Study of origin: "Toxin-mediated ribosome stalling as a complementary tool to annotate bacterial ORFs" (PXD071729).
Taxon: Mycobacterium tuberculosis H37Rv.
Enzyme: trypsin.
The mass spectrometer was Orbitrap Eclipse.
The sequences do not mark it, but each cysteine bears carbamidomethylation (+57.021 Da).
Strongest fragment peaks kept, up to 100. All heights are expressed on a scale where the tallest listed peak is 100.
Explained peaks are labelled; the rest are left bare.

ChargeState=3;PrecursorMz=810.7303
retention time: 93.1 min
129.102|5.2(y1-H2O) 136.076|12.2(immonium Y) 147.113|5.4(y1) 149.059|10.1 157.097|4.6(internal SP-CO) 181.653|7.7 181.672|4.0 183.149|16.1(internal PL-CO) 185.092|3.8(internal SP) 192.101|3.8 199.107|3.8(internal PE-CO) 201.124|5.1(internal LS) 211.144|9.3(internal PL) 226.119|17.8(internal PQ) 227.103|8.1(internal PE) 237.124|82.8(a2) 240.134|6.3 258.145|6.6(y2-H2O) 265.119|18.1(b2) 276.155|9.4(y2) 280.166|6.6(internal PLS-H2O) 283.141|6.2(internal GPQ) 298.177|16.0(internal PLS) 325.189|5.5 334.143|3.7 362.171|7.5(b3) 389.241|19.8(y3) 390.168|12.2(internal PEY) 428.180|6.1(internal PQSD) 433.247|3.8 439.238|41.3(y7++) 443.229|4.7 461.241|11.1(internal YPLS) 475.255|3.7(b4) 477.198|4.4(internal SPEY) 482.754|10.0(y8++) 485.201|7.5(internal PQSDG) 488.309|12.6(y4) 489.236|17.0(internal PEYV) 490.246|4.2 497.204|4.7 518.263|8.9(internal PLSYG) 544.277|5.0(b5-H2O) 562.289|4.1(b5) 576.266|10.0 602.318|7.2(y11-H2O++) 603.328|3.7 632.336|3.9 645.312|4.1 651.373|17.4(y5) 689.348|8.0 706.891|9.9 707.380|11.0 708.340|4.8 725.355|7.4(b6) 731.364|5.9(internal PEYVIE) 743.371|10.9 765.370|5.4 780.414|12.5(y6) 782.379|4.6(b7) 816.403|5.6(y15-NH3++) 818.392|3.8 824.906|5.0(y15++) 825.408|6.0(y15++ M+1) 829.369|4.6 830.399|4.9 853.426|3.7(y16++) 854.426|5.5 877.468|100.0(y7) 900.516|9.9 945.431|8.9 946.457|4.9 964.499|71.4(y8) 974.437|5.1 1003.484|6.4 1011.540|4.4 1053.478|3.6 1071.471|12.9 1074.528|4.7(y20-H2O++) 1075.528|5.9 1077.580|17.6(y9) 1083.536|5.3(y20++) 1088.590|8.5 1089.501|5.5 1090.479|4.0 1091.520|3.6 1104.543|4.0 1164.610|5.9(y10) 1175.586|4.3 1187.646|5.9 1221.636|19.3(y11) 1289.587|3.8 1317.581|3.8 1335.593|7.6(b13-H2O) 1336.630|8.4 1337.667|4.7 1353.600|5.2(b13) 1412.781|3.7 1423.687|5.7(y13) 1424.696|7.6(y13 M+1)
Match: TYPLSYGPQSDGSLSPEYVIEK
Estimated confidence: 99%
Modifications: none | Chemical formula: C110H164N24O38 | Calculated mass: 2429.1638 Da | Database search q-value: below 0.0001 | Protein: Acetolactate synthase large subunit IlvB1 (ilvB1, P9WG41) | Position in protein: 391-412 | Organism: Mycobacterium tuberculosis | Stretches of unproven order: T1-Y2, P8-Q9, S10-D11